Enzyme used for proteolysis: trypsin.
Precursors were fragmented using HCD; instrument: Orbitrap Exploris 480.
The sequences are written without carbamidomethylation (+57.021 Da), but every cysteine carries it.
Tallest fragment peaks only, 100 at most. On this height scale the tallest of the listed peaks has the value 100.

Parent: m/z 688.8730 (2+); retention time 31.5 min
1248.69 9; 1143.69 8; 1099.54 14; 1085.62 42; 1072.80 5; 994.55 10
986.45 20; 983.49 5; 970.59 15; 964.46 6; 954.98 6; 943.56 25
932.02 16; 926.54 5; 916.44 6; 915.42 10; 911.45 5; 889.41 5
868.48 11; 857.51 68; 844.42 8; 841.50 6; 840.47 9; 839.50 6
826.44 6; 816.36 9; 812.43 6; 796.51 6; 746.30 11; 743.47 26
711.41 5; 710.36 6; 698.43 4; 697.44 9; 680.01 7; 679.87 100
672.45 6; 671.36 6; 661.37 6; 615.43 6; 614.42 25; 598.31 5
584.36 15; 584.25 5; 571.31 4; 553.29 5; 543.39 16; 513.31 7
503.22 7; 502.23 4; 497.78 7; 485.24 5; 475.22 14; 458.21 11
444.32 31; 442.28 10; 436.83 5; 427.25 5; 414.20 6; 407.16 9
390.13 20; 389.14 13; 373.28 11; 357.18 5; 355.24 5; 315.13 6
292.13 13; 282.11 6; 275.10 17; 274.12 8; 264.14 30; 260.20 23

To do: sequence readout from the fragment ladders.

Given a precursor m/z of 688.8730 and a charge of 2+, the neutral mass equals 1375.731 Da.

Start at 19.018 (water plus a proton) and follow the y series from the C-terminus:
y2 260.20: +241.18 = a gap consistent with K + L/I
y3 373.28: +113.08 = L/I
y4 444.32: +71.04 = A
y5 543.39: +99.07 = V
y6 614.42: +71.03 = A
y7 743.47: +129.05 = E
y8 857.51: +114.04 = N
y9 970.59: +113.08 = L/I
y10 1085.62: +115.03 = D
y11 1248.69: +163.07 = Y
From the final y ion to the whole peptide (MH+): 128.05 = Q

b ions in order from the N-terminus, measured from a proton (1.007):
b2 292.13: +291.12 = a gap consistent with Q + Y
b3 407.16: +115.03 = D

Combined: QYDLNEAVAL[gap 241.18]. These steps give only the mass of each gap. L is written for L/I.

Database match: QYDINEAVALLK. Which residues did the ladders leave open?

241.18 = LK (calculated 241.179)
Calculated mass 1375.735 Da; observed 1375.731 Da.

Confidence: firm
Ion assignments:
y2 260.20
y3 373.28
y4 444.32
y5 543.39
y6 614.42
y7 743.47
y8 857.51
y9 970.59
y10 1085.62
y11 1248.69
b2 292.13
b3 407.16
y8-H2O 839.50
y8-NH3 840.47
b2-H2O 274.12
b2-NH3 275.10
b3-H2O 389.14
b3-NH3 390.13
b4-H2O 502.23
b4-NH3 503.22
b6-NH3 746.30
b7-H2O 816.36
b8-H2O 915.42
b9-H2O 986.45
b10-H2O 1099.54
a2 264.14
prec-H2O(2+) 679.87
int NEA 315.13
int AVAL 355.24
int INE 357.18
int NEAV 414.20